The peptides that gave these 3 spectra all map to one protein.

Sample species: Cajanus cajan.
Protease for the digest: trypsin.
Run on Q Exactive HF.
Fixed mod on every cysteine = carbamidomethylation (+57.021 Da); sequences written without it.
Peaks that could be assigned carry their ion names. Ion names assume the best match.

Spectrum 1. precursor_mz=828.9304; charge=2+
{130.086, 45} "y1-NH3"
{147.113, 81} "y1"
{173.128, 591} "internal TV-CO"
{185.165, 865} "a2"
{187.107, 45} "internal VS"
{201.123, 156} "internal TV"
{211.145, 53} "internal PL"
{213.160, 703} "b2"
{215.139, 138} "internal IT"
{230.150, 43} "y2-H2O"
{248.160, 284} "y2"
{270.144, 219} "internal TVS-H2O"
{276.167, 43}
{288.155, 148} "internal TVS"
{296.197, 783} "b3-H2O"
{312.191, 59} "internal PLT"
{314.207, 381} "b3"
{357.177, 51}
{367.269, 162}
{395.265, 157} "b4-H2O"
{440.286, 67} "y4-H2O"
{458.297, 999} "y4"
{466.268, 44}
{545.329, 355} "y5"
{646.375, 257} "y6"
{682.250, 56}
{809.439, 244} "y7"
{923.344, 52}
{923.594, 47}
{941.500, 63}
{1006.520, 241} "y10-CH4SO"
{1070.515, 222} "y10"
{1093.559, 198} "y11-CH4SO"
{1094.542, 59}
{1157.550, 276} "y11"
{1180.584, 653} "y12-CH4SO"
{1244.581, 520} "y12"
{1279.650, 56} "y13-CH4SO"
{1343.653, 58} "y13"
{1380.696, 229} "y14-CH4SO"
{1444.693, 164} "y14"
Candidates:
1. VITVSSGGM(+15.99)YTSPLTK - 0.99

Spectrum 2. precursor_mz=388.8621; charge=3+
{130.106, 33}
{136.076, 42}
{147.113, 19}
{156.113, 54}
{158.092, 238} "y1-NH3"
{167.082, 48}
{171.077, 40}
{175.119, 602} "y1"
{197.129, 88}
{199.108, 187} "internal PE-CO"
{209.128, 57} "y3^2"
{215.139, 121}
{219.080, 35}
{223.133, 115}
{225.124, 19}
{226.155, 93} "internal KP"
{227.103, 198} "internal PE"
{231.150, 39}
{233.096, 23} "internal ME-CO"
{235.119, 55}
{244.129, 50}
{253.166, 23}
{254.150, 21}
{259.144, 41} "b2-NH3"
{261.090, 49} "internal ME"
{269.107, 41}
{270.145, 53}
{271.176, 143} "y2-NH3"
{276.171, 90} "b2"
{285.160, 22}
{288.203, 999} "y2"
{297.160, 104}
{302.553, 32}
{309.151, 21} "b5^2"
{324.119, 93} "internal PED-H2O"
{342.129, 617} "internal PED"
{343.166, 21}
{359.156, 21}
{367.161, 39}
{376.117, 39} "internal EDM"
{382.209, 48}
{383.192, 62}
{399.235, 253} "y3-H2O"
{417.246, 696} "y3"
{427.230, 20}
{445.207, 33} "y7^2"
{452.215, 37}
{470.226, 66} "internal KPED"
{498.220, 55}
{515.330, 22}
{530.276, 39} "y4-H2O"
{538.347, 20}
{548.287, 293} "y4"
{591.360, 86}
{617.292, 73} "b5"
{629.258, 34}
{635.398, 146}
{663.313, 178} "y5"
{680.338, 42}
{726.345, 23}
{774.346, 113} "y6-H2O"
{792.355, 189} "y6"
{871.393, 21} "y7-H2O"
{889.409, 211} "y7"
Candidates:
1. FKPEDMEIR - 0.99

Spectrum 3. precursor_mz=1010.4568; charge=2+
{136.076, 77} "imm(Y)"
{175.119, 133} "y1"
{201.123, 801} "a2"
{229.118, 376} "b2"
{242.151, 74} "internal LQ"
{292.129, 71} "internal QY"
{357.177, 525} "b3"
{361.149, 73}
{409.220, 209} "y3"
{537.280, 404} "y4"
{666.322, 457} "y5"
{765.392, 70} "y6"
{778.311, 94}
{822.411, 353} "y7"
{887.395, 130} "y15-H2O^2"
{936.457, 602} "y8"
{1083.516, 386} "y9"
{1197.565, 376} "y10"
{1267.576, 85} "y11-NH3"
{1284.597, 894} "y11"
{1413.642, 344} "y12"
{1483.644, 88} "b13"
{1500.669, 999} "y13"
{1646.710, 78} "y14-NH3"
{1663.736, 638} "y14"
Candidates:
1. DLQYSESNFNGVEQYAR - 0.99

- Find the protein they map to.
  Dehydrogenase/reductase SDR family member 12 (KK1_016544, A0A151T4P7).

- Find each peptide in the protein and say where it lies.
  FKPEDMEIR (40-48), VITVSSGGMYTSPLTK (183-198), DLQYSESNFNGVEQYAR (199-215).

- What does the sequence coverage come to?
  42 of 329 residues covered (13%).